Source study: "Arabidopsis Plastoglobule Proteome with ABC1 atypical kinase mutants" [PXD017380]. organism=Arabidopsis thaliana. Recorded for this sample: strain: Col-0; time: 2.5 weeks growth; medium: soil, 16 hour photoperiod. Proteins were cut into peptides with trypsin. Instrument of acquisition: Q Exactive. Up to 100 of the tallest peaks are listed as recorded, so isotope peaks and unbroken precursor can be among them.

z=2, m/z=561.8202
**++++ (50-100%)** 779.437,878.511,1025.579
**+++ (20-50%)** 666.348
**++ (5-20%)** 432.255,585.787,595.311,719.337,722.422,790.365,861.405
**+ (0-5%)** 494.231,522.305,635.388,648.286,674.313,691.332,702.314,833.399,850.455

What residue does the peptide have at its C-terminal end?
Arginine, i.e. R.

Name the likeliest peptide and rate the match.
PFVGSLTFVR [secure]

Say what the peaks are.
878.511	y8
779.437	y7
1025.579	y9
722.422	y6
635.388	y5
522.305	y4